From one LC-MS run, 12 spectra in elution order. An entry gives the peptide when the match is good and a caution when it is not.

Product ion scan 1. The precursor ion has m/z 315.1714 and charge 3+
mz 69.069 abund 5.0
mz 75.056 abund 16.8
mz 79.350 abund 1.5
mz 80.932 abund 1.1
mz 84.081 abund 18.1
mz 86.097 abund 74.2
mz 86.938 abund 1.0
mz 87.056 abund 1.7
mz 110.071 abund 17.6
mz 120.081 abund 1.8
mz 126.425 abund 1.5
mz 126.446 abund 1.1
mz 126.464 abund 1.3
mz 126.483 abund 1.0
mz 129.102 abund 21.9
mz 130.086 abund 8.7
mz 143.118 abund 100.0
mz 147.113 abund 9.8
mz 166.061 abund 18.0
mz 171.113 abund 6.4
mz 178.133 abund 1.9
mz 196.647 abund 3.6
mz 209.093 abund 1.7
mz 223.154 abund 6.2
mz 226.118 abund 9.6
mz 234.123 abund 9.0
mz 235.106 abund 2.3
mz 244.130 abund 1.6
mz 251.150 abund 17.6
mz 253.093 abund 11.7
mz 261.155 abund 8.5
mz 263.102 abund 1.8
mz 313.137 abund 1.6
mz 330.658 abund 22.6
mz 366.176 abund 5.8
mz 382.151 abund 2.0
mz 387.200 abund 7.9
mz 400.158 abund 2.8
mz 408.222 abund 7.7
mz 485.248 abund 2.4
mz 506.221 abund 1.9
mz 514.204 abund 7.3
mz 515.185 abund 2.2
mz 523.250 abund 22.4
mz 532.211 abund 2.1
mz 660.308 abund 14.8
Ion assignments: 147.113 y1, 261.155 y2, 408.222 y3, 523.250 y4, 660.308 y5, 330.658 y5(2+), 387.200 y6(2+), 171.113 b2, 129.102 y1-18, 130.086 y1-17, 244.130 y2-17, 506.221 y4-17, 143.118 a2, 223.154 internal-IH-28, 235.106 internal-DF-28, 251.150 internal-IH, 253.093 internal-HD, 263.102 internal-DF, 366.176 internal-IHD, 400.158 internal-HDF, 514.204 internal-HDFN, 84.081 K-17 immonium, 86.097 L/I immonium, 87.056 N immonium, 110.071 H immonium, 120.081 F immonium
Best candidate: GIIHDFNK
Probability correct: 0.99

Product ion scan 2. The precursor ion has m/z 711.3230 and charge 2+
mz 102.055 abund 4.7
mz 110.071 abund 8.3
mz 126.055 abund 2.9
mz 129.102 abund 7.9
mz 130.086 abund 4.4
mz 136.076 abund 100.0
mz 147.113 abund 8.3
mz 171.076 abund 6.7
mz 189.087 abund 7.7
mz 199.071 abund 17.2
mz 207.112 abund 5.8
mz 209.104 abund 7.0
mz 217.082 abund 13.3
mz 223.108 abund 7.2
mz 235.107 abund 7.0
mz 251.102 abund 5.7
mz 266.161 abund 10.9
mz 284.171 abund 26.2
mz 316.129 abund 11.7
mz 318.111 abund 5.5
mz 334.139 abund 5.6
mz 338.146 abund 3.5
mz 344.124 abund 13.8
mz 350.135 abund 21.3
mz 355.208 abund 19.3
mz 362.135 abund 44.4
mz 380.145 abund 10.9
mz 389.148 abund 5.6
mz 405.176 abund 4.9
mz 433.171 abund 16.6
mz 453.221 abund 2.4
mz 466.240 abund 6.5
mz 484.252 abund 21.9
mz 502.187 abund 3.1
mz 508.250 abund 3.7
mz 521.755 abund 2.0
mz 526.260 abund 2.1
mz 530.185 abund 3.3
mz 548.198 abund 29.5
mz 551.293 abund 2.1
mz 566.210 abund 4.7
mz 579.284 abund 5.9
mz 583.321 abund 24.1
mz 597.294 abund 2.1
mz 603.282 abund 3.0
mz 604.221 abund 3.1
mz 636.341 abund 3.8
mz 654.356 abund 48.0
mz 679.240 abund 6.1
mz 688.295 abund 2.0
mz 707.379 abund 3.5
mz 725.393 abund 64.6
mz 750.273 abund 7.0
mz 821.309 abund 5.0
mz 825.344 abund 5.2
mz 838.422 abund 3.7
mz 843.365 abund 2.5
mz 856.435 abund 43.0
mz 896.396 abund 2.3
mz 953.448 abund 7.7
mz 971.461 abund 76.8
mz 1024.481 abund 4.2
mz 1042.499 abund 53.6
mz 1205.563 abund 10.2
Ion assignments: 147.113 y1, 284.171 y2, 355.208 y3, 484.252 y4, 583.321 y5, 654.356 y6, 725.393 y7, 856.435 y8, 971.461 y9, 1042.499 y10, 521.755 y10(2+), 1205.563 y11, 603.282 y11(2+), 217.082 b2, 380.145 b3, 566.210 b5, 129.102 y1-18, 130.086 y1-17, 266.161 y2-18, 466.240 y4-18, 636.341 y6-18, 707.379 y7-18, 838.422 y8-18, 953.448 y9-18, 1024.481 y10-18, 199.071 b2-18, 362.135 b3-18, 433.171 b4-18, 548.198 b5-18, 679.240 b6-18, 750.273 b7-18, 821.309 b8-18, 102.055 a1, 189.087 a2, 207.112 internal-YA-28, 209.104 internal-AH, 223.108 internal-SY-28, 235.107 internal-YA, 251.102 internal-SY, 318.111 internal-ADM, 338.146 internal-EAH, 350.135 internal-YAD, 389.148 internal-ADMA, 110.071 H immonium, 136.076 Y immonium
Best candidate: ESYADMAAVEAHK
Probability correct: 0.99

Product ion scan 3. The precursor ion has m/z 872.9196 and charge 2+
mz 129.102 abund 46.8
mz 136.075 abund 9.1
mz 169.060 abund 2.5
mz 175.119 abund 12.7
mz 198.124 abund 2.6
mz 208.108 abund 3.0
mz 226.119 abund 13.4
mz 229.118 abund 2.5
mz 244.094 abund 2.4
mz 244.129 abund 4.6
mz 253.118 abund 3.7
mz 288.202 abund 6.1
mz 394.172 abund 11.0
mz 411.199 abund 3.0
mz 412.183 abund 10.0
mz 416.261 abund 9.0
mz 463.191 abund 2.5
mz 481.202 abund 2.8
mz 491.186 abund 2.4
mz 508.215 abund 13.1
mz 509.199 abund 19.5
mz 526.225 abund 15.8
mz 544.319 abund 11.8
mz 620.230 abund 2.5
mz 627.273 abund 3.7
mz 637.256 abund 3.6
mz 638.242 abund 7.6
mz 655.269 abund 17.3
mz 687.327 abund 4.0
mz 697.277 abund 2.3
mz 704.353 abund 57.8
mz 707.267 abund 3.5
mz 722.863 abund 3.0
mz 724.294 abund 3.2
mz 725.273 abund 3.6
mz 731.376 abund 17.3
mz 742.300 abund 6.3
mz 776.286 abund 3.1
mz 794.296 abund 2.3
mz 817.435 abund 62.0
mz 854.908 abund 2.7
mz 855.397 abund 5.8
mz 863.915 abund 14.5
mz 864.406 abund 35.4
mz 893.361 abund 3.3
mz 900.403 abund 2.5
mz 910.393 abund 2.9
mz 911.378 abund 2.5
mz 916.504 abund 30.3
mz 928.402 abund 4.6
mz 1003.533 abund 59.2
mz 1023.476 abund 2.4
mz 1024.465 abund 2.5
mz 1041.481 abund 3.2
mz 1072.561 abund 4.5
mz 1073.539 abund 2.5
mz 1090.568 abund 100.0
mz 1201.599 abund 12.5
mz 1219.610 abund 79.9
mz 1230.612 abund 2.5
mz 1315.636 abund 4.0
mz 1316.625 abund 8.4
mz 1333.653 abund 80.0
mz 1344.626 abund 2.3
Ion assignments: 175.119 y1, 288.202 y2, 416.261 y3, 544.319 y4, 704.353 y5, 817.435 y6, 916.504 y7, 1003.533 y8, 1090.568 y9, 1219.610 y10, 1333.653 y11, 731.376 y12(2+), 169.060 b2, 412.183 b4, 526.225 b5, 655.269 b6, 742.300 b7, 928.402 b9, 1041.481 b10, 687.327 y5-17, 1072.561 y9-18, 1073.539 y9-17, 1201.599 y10-18, 1315.636 y11-18, 1316.625 y11-17, 722.863 y12-17(2+), 394.172 b4-18, 508.215 b5-18, 509.199 b5-17, 637.256 b6-18, 638.242 b6-17, 724.294 b7-18, 725.273 b7-17, 910.393 b9-18, 911.378 b9-17, 1023.476 b10-18, 1024.465 b10-17, 627.273 a6, 900.403 a9, 863.915 parent-18(2+), 864.406 parent-17(2+), 244.094 internal-NE, 244.129 internal-DK
Best candidate: AN(-17.03)DKNESSVIC(+57.02)QQLR
Probability correct: 0.70

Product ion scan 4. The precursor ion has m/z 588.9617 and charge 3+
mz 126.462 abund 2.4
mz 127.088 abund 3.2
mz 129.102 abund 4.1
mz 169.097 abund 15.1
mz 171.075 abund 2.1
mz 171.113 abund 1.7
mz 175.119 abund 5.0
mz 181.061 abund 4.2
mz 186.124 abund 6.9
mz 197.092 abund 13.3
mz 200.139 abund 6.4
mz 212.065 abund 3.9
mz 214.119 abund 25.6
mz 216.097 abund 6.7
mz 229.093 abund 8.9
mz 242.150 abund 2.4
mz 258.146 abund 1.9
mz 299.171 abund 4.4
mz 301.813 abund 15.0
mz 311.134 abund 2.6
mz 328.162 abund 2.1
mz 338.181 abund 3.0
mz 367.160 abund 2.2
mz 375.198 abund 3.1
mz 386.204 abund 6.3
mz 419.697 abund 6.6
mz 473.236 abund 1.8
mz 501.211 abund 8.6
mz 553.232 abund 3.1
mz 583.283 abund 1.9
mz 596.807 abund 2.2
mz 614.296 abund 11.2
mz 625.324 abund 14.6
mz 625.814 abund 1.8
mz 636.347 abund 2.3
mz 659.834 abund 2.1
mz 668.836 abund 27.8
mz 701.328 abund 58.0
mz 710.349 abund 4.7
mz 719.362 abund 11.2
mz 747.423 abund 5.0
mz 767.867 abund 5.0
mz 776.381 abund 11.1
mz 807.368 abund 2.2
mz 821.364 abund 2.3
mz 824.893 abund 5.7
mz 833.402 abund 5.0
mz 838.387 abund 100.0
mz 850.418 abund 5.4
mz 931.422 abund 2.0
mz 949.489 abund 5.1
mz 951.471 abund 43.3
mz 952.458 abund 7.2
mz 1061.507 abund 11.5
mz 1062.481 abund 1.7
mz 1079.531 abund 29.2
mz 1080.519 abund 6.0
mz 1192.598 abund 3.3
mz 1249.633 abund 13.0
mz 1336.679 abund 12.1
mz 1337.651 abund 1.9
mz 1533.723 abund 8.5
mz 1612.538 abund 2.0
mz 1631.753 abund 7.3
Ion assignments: 175.119 y1, 338.181 y2, 501.211 y3, 614.296 y4, 701.328 y5, 838.387 y6, 419.697 y6(2+), 951.471 y7, 1079.531 y8, 596.807 y9(2+), 1249.633 y10, 625.324 y10(2+), 1336.679 y11, 668.836 y11(2+), 719.362 y12(2+), 776.381 y13(2+), 833.402 y14(2+), 214.119 b2, 328.162 b3, 821.364 y6-17, 1061.507 y8-18, 659.834 y11-18(2+), 710.349 y12-18(2+), 767.867 y13-17(2+), 824.893 y14-17(2+), 197.092 b2-17, 311.134 b3-17, 186.124 a2, 583.283 parent-17(3+), 171.113 internal-GL, 216.097 internal-NT, 229.093 internal-NN, 242.150 internal-LQ, 258.146 internal-SGL, 299.171 internal-GLQ, 386.204 internal-SGLQ
Best candidate: VNNTSGLQIHSLM(+31.99)YR
Probability correct: 0.90

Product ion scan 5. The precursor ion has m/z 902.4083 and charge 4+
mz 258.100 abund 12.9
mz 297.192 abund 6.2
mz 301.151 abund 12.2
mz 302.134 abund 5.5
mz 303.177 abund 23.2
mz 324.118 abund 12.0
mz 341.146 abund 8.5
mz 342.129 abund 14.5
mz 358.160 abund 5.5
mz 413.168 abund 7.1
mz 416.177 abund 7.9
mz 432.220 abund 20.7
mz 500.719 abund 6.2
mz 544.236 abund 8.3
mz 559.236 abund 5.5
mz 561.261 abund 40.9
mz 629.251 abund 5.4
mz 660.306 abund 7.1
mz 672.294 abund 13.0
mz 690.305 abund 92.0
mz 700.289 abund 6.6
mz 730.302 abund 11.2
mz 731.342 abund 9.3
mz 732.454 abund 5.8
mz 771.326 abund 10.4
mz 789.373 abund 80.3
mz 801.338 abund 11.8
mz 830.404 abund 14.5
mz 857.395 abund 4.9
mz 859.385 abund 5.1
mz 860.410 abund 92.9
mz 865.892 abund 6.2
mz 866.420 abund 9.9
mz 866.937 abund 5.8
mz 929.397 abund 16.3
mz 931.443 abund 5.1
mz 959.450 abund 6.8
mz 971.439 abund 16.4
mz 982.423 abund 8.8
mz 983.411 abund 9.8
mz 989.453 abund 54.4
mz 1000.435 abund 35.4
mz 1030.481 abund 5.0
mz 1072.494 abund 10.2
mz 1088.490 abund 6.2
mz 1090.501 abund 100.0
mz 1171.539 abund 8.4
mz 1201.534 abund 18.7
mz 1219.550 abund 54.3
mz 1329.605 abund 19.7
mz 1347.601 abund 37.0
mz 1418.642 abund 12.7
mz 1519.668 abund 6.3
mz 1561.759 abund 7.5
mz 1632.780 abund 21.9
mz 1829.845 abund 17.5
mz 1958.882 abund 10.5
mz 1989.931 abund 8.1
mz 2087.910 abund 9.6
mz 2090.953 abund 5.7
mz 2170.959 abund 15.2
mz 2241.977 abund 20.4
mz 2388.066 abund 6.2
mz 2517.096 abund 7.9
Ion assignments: 303.177 y2, 432.220 y3, 561.261 y4, 690.305 y5, 789.373 y6, 860.410 y7, 989.453 y8, 1090.501 y9, 1219.550 y10, 1347.601 y11, 1418.642 y12, 1072.494 y19(2+), 301.151 b3, 416.177 b4, 544.236 b5, 730.302 b7, 801.338 b8, 929.397 b9, 1000.435 b10, 865.892 b17(2+), 1829.845 b18, 1958.882 b19, 2087.910 b20, 2388.066 b23, 2517.096 b24, 672.294 y5-18, 971.439 y8-18, 1201.534 y10-18, 1329.605 y11-18, 982.423 b10-18, 983.411 b10-17, 1561.759 b16-98, 1632.780 b17-98, 1989.931 b20-98, 2170.959 b21-18, 2241.977 b22-18, 297.192 internal-PAK, 302.134 internal-ETA, 358.160 internal-VEE
Best candidate: TQADQGEAQAPAKS(+79.97)PVAVEETAQETEAVEEEQR
Probability correct: 0.90

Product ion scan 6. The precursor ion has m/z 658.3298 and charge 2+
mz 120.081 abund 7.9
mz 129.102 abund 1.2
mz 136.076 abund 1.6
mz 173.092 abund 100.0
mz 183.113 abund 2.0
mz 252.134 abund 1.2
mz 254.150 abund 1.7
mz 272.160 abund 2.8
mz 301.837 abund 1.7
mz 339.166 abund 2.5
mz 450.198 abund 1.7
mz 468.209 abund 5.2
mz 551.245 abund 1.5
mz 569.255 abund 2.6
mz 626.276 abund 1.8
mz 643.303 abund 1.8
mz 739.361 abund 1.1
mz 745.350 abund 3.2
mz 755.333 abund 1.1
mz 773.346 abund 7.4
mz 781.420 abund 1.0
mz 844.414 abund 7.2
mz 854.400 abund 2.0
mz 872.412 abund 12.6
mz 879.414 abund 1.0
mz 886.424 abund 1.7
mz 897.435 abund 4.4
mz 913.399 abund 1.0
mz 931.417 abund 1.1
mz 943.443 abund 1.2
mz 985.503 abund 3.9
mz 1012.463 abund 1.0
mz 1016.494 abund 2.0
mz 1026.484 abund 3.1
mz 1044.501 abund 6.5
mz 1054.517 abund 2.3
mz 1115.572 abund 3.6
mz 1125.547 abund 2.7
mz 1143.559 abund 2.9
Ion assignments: 173.092 y2, 272.160 b3, 739.361 b8, 897.435 b10, 1044.501 b11, 1143.559 b12, 183.113 b2-18, 254.150 b3-18, 879.414 b10-18, 1026.484 b11-18, 1125.547 b12-18, 1115.572 a12, 252.134 internal-PPG, 339.166 internal-PPGS, 468.209 internal-PPGSE, 569.255 internal-PPGSET, 120.081 F immonium
Best candidate: ISAPPGSETGFVPG
Probability correct: 0.80

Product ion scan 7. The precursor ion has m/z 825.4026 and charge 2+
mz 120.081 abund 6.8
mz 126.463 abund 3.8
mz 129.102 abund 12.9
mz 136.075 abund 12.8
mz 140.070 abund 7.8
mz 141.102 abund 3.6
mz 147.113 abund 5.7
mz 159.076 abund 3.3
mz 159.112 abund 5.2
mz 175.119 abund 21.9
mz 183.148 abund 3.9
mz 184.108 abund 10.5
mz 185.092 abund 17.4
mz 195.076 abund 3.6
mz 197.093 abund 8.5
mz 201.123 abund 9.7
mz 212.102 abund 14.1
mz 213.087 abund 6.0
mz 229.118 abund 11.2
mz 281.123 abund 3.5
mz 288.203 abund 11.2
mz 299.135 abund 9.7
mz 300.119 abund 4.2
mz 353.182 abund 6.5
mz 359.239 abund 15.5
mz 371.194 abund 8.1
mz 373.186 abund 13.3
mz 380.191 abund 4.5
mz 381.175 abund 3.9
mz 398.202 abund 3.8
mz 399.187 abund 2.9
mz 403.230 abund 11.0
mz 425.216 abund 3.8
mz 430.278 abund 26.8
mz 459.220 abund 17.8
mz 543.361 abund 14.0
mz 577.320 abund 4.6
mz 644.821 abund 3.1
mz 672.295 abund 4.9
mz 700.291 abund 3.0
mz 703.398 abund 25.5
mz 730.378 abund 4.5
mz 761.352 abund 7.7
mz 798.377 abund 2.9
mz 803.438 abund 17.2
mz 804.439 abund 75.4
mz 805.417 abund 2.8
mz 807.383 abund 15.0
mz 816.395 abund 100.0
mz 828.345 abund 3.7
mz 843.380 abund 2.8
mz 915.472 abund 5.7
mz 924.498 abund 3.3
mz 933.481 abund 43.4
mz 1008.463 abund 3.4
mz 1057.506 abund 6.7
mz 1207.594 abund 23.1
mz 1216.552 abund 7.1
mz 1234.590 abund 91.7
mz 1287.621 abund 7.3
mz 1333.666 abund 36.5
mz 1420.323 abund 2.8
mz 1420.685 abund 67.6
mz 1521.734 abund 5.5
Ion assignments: 175.119 y1, 288.203 y2, 359.239 y3, 430.278 y4, 543.361 y5, 703.398 y6, 804.439 y7, 933.481 y8, 1234.590 y11, 1333.666 y12, 1420.685 y13, 1521.734 y14, 915.472 y8-18, 212.102 b2-18, 213.087 b2-17, 299.135 b3-18, 300.119 b3-17, 398.202 b4-18, 399.187 b4-17, 700.291 b7-17, 828.345 b8-18, 816.395 parent-18(2+), 197.093 internal-VD(-18.01), 120.081 F immonium
Best candidate: QTSVD(-18.01)GFETC(+57.02)IAALR
Probability correct: 0.85

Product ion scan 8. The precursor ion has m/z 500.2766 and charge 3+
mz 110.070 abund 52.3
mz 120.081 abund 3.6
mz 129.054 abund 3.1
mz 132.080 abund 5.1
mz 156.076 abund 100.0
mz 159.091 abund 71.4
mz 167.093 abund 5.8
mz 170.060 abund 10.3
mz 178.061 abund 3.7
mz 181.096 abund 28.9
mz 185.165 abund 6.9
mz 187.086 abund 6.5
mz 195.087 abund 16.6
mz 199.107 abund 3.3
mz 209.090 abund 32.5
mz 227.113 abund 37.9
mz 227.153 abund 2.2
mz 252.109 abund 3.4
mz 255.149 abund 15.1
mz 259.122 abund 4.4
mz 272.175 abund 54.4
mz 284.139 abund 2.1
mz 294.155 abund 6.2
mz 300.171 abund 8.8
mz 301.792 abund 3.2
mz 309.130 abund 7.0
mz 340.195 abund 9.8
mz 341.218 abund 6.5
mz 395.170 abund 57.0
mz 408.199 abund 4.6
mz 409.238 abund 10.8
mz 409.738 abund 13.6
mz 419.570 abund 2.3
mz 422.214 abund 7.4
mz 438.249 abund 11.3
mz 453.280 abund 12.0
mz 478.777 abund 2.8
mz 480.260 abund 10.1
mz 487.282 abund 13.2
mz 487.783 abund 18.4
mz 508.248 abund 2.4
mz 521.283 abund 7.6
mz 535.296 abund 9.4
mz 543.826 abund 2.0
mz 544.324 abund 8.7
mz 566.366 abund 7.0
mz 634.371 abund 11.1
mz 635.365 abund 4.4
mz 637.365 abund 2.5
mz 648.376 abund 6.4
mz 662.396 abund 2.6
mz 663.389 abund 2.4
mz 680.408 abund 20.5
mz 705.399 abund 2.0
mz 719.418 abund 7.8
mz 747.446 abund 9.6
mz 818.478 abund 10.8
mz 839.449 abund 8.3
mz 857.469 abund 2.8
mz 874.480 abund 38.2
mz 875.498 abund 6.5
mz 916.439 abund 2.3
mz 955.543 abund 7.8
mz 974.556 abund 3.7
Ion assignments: 156.076 y1, 227.113 y2, 340.195 y3, 453.280 y4, 566.366 y5, 680.408 y6, 409.238 y7(2+), 874.480 y8, 487.282 y9(2+), 543.826 y10(2+), 663.389 y6-17, 857.469 y8-17, 209.090 b2-18, 395.170 b3-18, 508.248 b4-18, 916.439 b8-17, 199.107 a2, 167.093 internal-GH-28, 195.087 internal-GH, 252.109 internal-HN, 272.175 internal-WI-28, 284.139 internal-PW, 294.155 internal-VGH, 300.171 internal-WI, 309.130 internal-GHN, 341.218 internal-NLL, 408.199 internal-VGHN, 422.214 internal-GHNL, 110.070 H immonium, 159.091 W immonium
Best candidate: EPWIVGHNLLIAH
Probability correct: 0.99

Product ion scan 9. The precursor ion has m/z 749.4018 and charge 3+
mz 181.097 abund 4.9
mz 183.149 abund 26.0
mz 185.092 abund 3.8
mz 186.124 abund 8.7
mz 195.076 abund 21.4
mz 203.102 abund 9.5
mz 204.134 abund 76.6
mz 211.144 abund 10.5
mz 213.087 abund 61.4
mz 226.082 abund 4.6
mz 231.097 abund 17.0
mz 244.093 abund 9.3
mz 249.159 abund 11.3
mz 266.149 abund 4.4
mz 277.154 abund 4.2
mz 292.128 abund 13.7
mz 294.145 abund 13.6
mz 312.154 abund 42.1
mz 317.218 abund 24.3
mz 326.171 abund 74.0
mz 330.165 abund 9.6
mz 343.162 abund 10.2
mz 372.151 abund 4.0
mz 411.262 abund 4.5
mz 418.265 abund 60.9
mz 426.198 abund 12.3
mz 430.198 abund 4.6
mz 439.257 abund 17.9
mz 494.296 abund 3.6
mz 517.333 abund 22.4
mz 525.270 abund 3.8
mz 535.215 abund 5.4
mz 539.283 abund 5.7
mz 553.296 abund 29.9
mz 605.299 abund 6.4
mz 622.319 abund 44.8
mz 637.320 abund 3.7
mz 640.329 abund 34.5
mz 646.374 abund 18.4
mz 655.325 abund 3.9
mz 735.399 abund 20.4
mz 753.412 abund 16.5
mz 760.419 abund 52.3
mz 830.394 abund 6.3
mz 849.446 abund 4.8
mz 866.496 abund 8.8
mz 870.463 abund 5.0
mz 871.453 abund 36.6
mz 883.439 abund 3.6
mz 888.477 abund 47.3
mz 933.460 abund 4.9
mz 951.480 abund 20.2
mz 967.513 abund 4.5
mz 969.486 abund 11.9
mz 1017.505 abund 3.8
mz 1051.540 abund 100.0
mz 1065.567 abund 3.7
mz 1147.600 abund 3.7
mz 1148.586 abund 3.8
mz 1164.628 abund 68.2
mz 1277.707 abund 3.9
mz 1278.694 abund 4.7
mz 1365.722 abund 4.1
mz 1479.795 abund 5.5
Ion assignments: 204.134 y2, 317.218 y3, 418.265 y4, 517.333 y5, 646.374 y6, 760.419 y7, 888.477 y8, 1051.540 y9, 1164.628 y10, 1277.707 y11, 231.097 b2, 330.165 b3, 655.325 b6, 969.486 b9, 186.124 y2-18, 870.463 y8-18, 871.453 y8-17, 1147.600 y10-17, 213.087 b2-18, 312.154 b3-18, 637.320 b6-18, 951.480 b9-18, 203.102 a2, 183.149 internal-PI-28, 211.144 internal-PI, 226.082 internal-NE-18, 244.093 internal-NE, 249.159 internal-LY-28, 277.154 internal-LY, 292.128 internal-YQ, 326.171 internal-PID, 343.162 internal-DLN, 372.151 internal-QNE, 411.262 internal-TVPI, 439.257 internal-PIDL, 535.215 internal-YQNE, 553.296 internal-PIDLN, 640.329 internal-PIDLNS
Best candidate: ETVPIDLNSILYQNEVTIGK
Probability correct: 0.99

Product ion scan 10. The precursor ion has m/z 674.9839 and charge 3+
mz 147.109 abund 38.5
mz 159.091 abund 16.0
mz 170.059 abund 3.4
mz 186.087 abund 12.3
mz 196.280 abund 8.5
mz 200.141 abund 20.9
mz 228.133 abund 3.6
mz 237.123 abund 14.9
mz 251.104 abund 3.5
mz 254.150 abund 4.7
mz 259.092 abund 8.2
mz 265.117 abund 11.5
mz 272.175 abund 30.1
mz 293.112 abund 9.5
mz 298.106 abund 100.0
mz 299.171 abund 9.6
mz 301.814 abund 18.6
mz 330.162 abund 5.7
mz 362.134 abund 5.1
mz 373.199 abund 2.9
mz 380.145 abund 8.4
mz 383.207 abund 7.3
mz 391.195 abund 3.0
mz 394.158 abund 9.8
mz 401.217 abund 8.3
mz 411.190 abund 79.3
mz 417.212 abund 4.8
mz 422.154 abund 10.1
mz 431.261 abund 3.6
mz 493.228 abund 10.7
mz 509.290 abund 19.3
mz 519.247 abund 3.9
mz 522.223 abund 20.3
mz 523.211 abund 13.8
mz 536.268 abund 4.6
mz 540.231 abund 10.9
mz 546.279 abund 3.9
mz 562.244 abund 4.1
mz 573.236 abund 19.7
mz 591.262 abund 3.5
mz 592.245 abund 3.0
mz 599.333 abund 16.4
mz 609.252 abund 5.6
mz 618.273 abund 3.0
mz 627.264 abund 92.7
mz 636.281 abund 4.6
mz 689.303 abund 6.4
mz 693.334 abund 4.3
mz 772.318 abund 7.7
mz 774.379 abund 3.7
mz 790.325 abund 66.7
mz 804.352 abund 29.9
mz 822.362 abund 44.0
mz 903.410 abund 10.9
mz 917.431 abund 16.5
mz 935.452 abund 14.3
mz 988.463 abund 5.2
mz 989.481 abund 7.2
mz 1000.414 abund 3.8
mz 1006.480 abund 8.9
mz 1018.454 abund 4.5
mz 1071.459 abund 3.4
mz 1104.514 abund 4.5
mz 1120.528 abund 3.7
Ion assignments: 298.106 y2, 411.190 y3, 540.231 y4, 627.264 y5, 790.325 y6, 903.410 y7, 401.217 b3, 822.362 b6, 935.452 b7, 1006.480 b8, 1120.528 b9, 522.223 y4-18, 523.211 y4-17, 609.252 y5-18, 772.318 y6-18, 1071.459 y9-17, 383.207 b3-18, 804.352 b6-18, 917.431 b7-18, 272.175 a2, 186.087 internal-AN, 200.141 internal-NL-28, 228.133 internal-NL, 237.123 internal-TY-28, 251.104 internal-YS, 259.092 internal-EE, 265.117 internal-TY, 293.112 internal-YE, 299.171 internal-LAN, 330.162 internal-SEL, 362.134 internal-YSE-18, 380.145 internal-YSE, 391.195 internal-NLY, 394.158 internal-TYE, 422.154 internal-YEE, 493.228 internal-LYSE, 159.091 W immonium
Best candidate: WLTYEELANLYSELC(+47.98)K
Probability correct: 0.85

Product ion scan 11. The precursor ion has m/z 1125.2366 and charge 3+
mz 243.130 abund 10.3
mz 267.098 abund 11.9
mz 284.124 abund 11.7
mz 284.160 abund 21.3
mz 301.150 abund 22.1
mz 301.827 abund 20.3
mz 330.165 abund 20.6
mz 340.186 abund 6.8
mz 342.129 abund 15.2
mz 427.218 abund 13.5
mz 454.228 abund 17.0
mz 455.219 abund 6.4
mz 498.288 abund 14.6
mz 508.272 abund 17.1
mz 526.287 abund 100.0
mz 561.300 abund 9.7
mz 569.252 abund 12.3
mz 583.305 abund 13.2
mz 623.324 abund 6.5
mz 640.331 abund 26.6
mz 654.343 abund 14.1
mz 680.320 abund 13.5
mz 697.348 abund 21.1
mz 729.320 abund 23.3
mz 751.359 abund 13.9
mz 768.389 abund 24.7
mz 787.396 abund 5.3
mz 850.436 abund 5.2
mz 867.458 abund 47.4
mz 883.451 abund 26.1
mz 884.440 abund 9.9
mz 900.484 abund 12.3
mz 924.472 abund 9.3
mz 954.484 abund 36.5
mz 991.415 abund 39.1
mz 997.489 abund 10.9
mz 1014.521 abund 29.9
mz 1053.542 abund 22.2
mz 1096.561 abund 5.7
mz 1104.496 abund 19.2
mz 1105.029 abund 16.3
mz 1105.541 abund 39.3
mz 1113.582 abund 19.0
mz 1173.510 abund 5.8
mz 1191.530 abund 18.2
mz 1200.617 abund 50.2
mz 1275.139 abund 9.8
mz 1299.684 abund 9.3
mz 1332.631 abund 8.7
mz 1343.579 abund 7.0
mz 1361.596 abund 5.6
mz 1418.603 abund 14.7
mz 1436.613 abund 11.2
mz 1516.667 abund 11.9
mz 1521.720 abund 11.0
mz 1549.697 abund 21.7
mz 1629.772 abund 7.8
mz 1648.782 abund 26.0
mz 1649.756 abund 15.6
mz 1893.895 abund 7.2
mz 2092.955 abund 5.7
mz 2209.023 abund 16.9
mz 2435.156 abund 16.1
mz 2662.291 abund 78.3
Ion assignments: 301.150 y3, 640.331 y6, 883.451 y8, 954.484 y9, 1053.542 y10, 1200.617 y11, 1299.684 y12, 243.130 b2, 330.165 b3, 427.218 b4, 526.287 b5, 867.458 b8, 924.472 b9, 1516.667 b15, 1629.772 b16, 284.124 y3-17, 508.272 b5-18, 498.288 a5, 284.160 internal-SPV, 340.186 internal-PEL, 342.129 internal-DPE, 454.228 internal-PELN
Best candidate: LESPVPPFGGTGDFDISSTGLVFVAKDPELNPA
Probability correct: 0.90

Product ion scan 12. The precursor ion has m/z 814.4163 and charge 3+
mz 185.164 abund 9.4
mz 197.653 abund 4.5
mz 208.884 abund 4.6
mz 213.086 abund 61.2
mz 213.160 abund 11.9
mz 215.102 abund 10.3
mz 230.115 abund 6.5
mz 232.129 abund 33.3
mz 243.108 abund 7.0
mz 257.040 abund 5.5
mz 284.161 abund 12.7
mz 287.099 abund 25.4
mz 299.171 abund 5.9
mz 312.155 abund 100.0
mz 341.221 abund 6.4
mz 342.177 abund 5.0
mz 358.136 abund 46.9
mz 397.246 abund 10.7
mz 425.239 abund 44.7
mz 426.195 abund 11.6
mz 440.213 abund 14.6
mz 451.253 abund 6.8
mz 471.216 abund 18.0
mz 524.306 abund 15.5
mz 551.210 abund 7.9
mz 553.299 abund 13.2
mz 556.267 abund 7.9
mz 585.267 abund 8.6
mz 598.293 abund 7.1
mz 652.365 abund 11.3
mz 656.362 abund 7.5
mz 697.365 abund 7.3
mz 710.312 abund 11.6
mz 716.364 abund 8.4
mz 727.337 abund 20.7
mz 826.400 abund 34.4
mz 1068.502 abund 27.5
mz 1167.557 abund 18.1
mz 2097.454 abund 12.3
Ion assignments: 232.129 y2, 656.362 y6, 287.099 b3, 358.136 b4, 471.216 b5, 585.267 b6, 727.337 b8, 826.400 b9, 1068.502 b11, 1167.557 b12, 215.102 y2-17, 710.312 b8-17, 243.108 internal-GNA, 299.171 internal-NAI, 312.155 internal-PDV, 342.177 internal-VQN, 425.239 internal-PDVL, 524.306 internal-PDVLV
Best candidate: DGNAINAAVQNVVDLYGAPDVLVN
Probability correct: 0.90

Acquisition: The biological material was derived from Sordaria macrospora. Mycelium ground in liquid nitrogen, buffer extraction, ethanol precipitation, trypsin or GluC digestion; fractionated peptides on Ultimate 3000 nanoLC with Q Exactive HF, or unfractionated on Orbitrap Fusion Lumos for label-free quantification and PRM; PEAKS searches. Recorded for this sample: strain: R19027 (wild type); genotype: wild type; genome: PRJNA391581; material: mycelium; time: 7 days; medium: BMM liquid medium; method: trypsin digestion, pH 8. Enzymatic digestion was performed using trypsin.